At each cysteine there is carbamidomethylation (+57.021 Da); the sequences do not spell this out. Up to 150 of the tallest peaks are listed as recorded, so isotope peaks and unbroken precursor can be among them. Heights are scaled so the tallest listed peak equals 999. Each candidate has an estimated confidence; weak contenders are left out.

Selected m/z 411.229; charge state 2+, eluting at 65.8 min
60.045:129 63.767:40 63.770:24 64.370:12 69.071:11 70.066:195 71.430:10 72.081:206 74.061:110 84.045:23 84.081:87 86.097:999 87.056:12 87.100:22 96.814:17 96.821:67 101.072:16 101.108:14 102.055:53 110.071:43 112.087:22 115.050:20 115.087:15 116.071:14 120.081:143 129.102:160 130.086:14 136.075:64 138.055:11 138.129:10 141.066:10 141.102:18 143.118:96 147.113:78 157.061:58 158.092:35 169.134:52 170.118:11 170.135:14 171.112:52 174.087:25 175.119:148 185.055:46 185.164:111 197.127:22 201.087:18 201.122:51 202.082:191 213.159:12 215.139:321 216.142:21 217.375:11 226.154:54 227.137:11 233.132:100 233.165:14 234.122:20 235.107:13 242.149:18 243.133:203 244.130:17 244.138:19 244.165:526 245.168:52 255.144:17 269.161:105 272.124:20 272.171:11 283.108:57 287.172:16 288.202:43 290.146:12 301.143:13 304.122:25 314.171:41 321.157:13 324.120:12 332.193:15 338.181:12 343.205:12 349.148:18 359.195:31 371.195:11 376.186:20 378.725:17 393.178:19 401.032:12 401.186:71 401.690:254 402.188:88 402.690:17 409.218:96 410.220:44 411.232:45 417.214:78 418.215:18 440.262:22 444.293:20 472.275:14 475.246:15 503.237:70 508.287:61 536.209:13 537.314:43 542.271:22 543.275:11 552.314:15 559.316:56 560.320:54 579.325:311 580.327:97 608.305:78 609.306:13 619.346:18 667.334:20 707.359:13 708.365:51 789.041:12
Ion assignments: 175.12 y1 +R, 338.18 y2 +Y, 409.22 y3 +A, 508.29 y4 +V, 579.33 y5 +A, 708.37 y6 +E, 243.13 b2 +LE, 314.17 b3 +A, 158.09 y1-NH3, 321.16 y2-NH3, 215.14 a2, 242.15 internal AVA, 371.20 internal EAVA, 72.08 immonium V, 84.05 immonium E-H2O, 86.10 immonium L/I, 102.06 immonium E, 112.09 immonium R-NH3, 136.08 immonium Y, 87.10 immonium L/I M+1, 216.14 a2 M+1, 244.14 b2 M+1, 410.22 y3 M+1, 580.33 y5 M+1
Matches:
1. LEAVAYR | 98%
PTMs: none; Backbone bonds with an ion: 6 of 6; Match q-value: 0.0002; Order not fixed by the main ion series: none

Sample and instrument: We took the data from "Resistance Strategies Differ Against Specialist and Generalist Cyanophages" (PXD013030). Recorded for this sample: organism: Synechococcus; treatment: cyanophage infection. The sample was digested using trypsin. Instrument: Q Exactive (fragmentation by HCD).